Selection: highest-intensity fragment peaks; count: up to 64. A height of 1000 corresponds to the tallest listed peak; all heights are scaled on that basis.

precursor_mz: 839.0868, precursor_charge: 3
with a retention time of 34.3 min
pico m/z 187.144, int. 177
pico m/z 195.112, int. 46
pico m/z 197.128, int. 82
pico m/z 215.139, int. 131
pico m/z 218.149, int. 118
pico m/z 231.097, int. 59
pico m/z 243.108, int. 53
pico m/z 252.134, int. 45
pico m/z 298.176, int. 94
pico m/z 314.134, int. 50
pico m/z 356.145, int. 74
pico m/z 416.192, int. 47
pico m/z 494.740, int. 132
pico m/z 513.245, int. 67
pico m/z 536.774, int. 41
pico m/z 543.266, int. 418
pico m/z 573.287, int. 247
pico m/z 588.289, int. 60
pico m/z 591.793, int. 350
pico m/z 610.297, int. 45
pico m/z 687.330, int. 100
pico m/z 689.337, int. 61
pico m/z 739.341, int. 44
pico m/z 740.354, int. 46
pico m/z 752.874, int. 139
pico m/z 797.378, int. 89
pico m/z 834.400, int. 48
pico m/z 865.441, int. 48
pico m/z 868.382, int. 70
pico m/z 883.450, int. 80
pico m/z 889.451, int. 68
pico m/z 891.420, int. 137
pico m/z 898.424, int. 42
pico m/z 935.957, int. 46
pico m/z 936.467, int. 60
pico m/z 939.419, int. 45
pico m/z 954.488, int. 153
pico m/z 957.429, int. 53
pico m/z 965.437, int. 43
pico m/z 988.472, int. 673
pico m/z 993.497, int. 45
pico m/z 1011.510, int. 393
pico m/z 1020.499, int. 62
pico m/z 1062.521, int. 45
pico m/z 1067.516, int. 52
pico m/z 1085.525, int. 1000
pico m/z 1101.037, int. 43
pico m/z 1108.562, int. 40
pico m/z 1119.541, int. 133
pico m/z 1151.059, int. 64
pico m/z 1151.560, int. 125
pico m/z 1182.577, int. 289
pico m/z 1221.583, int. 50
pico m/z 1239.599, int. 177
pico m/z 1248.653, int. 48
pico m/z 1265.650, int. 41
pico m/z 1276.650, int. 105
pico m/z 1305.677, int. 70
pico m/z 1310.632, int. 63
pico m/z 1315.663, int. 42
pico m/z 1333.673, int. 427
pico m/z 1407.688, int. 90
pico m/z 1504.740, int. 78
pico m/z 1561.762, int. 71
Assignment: LTTETVTHAGPPAGPPPGFNPEEAK
Conf.: almost certain
Other contenders: none in contention
Modified residues: none | Formula: C112H171N29O37 | Calculated mass: 2514.2391 Da | Matched intensity: 86% | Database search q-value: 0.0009 | Organism: Chaetomium thermophilum | Neutral mass: 2514.239 Da | Peptide ends: one end was not made by the enzyme | Order taken from the database: L1-T2, T3-V6, T7-H8, P21-E23, A24-K25
Fragment assignments:
pico m/z 187.144, int. 177 (a2)
pico m/z 195.112, int. 46 (int(PP))
pico m/z 197.128, int. 82 (b2-H2O)
pico m/z 215.139, int. 131 (b2)
pico m/z 218.149, int. 118 (y2)
pico m/z 231.097, int. 59 (int(TE))
pico m/z 243.108, int. 53 (?)
pico m/z 252.134, int. 45 (int(GPP))
pico m/z 298.176, int. 94 (b3-H2O)
pico m/z 314.134, int. 50 (?)
pico m/z 356.145, int. 74 (int(PEE))
pico m/z 416.192, int. 47 (int(PGFN))
pico m/z 494.740, int. 132 (y9 2+)
pico m/z 513.245, int. 67 (int(PPGFN))
pico m/z 536.774, int. 41 (?)
pico m/z 543.266, int. 418 (y10 2+)
pico m/z 573.287, int. 247 (y5)
pico m/z 588.289, int. 60 (?)
pico m/z 591.793, int. 350 (y11 2+)
pico m/z 610.297, int. 45 (int(PPPGFN))
pico m/z 687.330, int. 100 (y6)
pico m/z 689.337, int. 61 (?)
pico m/z 739.341, int. 44 (?)
pico m/z 740.354, int. 46 (?)
pico m/z 752.874, int. 139 (y15 2+)
pico m/z 797.378, int. 89 (?)
pico m/z 834.400, int. 48 (y7)
pico m/z 865.441, int. 48 (b8-H2O)
pico m/z 868.382, int. 70 (?)
pico m/z 883.450, int. 80 (b8)
pico m/z 889.451, int. 68 (?)
pico m/z 891.420, int. 137 (y8)
pico m/z 898.424, int. 42 (?)
pico m/z 935.957, int. 46 (y19 2+)
pico m/z 936.467, int. 60 (y19 2+ M+1)
pico m/z 939.419, int. 45 (?)
pico m/z 954.488, int. 153 (b9)
pico m/z 957.429, int. 53 (?)
pico m/z 965.437, int. 43 (?)
pico m/z 988.472, int. 673 (y9)
pico m/z 993.497, int. 45 (b10-H2O)
pico m/z 1011.510, int. 393 (b10)
pico m/z 1020.499, int. 62 (?)
pico m/z 1062.521, int. 45 (?)
pico m/z 1067.516, int. 52 (y10-H2O)
pico m/z 1085.525, int. 1000 (y10)
pico m/z 1101.037, int. 43 (?)
pico m/z 1108.562, int. 40 (b11)
pico m/z 1119.541, int. 133 (?)
pico m/z 1151.059, int. 64 (y23 2+)
pico m/z 1151.560, int. 125 (y23 2+ M+1)
pico m/z 1182.577, int. 289 (y11)
pico m/z 1221.583, int. 50 (y12-H2O)
pico m/z 1239.599, int. 177 (y12)
pico m/z 1248.653, int. 48 (a13)
pico m/z 1265.650, int. 41 (?)
pico m/z 1276.650, int. 105 (b13)
pico m/z 1305.677, int. 70 (a14)
pico m/z 1310.632, int. 63 (y13)
pico m/z 1315.663, int. 42 (b14-H2O)
pico m/z 1333.673, int. 427 (b14)
pico m/z 1407.688, int. 90 (y14)
pico m/z 1504.740, int. 78 (y15)
pico m/z 1561.762, int. 71 (y16)

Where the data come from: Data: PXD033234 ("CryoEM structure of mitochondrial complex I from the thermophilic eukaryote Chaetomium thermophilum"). Organism: Thermochaetoides thermophila. For digestion, trypsin was used. Peptides were fragmented with HCD and the spectra were recorded on Orbitrap Fusion Lumos.